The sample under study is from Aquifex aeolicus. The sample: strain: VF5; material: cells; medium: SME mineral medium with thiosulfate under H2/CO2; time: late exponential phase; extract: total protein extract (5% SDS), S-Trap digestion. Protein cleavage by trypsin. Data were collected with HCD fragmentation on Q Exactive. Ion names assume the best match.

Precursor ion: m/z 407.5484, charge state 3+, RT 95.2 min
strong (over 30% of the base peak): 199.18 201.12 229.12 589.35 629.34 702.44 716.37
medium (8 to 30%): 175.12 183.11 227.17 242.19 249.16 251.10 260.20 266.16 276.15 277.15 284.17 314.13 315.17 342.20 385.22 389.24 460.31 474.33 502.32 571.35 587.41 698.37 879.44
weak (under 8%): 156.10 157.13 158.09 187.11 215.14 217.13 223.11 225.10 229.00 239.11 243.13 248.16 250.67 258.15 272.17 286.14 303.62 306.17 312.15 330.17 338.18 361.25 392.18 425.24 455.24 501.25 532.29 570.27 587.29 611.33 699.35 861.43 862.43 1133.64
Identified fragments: 284.17: y2 +HK | 385.22: y3 +T | 532.29: y4 +F | 629.34: y5 +P | 315.17: y5++ | 716.37: y6 +S | 879.44: y7 +Y | 229.12: b2 +LD | 342.20: b3 +I | 266.16: y2-H2O | 611.33: y5-H2O | 306.17: y5-H2O++ | 698.37: y6-H2O | 861.43: y7-H2O | 201.12: a2 | 223.11: internal-YS-CO | 239.11: internal-TH | 249.16: internal-IY-CO | 251.10: internal-YS | 277.15: internal-IY | 392.18: internal-DIY
ID: LDIYSPFTHK
Certainty: 99%
Modifications: none | Chemical formula: C58H85N13O16 | Precursor error: -0.3 ppm | Matched intensity: 47% | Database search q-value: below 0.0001 | Protein: Glutaredoxin-like protein (gua, O66753) | Position in protein: 62-71 | Organism: Aquifex aeolicus | Precursor neutral mass: 1219.623 Da